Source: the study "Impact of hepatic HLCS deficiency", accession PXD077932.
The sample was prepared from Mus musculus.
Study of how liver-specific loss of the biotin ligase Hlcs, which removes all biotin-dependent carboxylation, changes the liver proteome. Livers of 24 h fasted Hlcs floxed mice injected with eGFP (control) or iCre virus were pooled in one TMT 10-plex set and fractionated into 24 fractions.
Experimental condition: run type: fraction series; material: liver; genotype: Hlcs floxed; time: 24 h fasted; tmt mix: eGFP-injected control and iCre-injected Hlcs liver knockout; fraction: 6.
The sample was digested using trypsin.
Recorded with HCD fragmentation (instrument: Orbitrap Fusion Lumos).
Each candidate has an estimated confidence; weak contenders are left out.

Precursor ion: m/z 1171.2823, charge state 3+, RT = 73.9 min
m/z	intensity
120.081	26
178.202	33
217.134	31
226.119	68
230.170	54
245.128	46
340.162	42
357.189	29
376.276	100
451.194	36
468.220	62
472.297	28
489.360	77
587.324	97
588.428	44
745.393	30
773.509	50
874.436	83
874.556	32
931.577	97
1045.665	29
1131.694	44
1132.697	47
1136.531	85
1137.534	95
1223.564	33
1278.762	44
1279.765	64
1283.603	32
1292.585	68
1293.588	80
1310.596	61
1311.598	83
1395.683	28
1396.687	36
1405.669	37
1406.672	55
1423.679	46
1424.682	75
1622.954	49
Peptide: (tmt)-LEDGTEFDSSLPQNQPFVFSLGTGQVIK(tmt)
Confidence: 99%
Also possible: n/a
Mods: a TMT 6/10/11-plex tag on the N-terminus and a TMT 6/10/11-plex tag on K28; Molecular formula: C153[13C]8H249N35[15N]2O50; Theoretical neutral mass: 3510.8288 Da; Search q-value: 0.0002; Protein match: Peptidyl-prolyl cis-trans isomerase FKBP2 (Fkbp2, P45878); Precursor neutral mass: 3510.825 Da; Stretches of unproven order: L1-E2, G4-T5, F7-D8, P12-V18, S20-L21, G24-Q25
Peak assignments: 376.276 = y1+; 931.577 = y7+; 587.324 = b3+; 1137.534 = b8+ isotope; 1136.531 = b8+; 874.436 = b6+; 1311.598 = b10+ isotope; 1293.588 = b10-H2O+ isotope; 489.360 = y2+; 1424.682 = b11+ isotope; 226.119 = int PQ; 1292.585 = b10-H2O+; 1279.765 = y10+ isotope; 468.220 = int PQNQ; 1310.596 = b10+; 1406.672 = b11-H2O+ isotope; 230.170 = cleaved tag; 773.509 = y5+; 1132.697 = y9+ isotope; 1423.679 = b11+; 245.128 = int PF; 1278.762 = y10+; 1131.694 = y9+; 588.428 = y3+; 340.162 = int PQN; 1405.669 = b11-H2O+; 1396.687 = a11+ isotope; 1223.564 = b9+; 874.556 = y6+; 217.134 = int PF-CO; 745.393 = b5+; 472.297 = b2+; 1395.683 = a11+; 120.081 = immonium F